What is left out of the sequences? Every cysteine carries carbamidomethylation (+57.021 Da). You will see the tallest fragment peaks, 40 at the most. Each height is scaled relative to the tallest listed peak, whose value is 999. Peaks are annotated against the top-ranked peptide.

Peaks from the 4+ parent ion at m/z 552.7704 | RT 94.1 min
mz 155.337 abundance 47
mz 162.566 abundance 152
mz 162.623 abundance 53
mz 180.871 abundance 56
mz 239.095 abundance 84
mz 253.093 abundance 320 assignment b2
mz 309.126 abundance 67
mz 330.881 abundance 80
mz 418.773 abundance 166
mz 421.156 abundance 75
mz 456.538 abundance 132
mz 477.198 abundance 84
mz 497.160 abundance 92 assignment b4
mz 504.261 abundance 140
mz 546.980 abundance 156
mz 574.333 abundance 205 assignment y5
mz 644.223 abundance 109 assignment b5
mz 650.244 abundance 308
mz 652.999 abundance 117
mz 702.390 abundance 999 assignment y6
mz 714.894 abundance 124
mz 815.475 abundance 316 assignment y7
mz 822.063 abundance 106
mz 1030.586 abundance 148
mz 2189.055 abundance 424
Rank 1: DHDEFHSIFQHIQSAQLR [90%]
Mods: none
Formula: C97H142N30O30
Calculated mass: 2207.0508 Da
Mass error: +0.8 ppm
Intensity explained: 45%
Cleavages seen: 6 of 17
From protein: Thyroid hormone receptor-associated protein 3-like isoform X1 (LOC113119931, A0A6P6RJY7)
Observed mass: 2207.052 Da

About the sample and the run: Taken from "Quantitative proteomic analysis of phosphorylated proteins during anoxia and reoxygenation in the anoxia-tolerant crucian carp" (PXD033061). The sample comes from Carassius carassius. The sample: material: brain; extract: phosphopeptides (TiO2 enrichment). Digest: trypsin. Acquired on Q Exactive.